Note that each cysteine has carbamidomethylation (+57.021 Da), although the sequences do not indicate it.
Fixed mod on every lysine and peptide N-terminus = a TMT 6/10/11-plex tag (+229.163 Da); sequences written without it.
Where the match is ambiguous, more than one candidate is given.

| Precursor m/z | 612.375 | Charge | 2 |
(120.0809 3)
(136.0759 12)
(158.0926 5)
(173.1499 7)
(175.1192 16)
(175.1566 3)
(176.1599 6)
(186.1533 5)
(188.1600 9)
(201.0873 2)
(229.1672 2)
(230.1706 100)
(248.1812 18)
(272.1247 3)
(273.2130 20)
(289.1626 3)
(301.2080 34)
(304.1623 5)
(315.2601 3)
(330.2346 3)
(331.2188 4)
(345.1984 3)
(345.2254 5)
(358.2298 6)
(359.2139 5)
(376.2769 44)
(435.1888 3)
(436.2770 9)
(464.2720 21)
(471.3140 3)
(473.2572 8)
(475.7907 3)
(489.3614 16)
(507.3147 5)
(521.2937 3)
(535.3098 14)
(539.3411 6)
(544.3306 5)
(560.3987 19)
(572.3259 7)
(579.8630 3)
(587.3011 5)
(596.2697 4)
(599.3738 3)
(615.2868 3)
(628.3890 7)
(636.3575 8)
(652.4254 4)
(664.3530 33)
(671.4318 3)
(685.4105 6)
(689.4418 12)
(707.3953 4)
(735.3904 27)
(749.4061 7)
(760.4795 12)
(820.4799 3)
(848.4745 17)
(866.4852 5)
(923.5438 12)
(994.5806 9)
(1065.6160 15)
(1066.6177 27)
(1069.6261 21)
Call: AYAEALK - 0.99
Chemical formula: C51[13C]8H96N10[15N]2O15; Theoretical neutral mass: 1222.7327 Da; Explained intensity: 63%; Protein match: Tropomodulin-1 (Tmod1, P49813); Residues: 215-221; Observed mass: 1222.735 Da; Order not fixed by the main ion series: none
Peak labels:
mz,ion
136.0759,immonium Y
201.0873,AE internal
230.1706,cleaved tag
272.1247,AEA internal
273.2130,a1
301.2080,b1
345.2254,y4++
376.2769,y1
435.1888,YAEA internal
436.2770,a2
464.2720,b2
489.3614,y2
507.3147,a3
535.3098,b3
560.3987,y3
636.3575,a4
664.3530,b4
671.4318,y4-H2O
689.4418,y4
707.3953,a5
735.3904,b5
760.4795,y5
820.4799,a6
848.4745,b6
923.5438,y6

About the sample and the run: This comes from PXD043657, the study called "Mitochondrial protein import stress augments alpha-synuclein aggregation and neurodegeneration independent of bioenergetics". The sample comes from Mus musculus. Sample details: material: spinal cord, Triton X-100 insoluble fraction; extract: 0.5% Triton X-100 insoluble fraction. Digest: trypsin. The mass spectrometer used for acquisition was Orbitrap Fusion Lumos.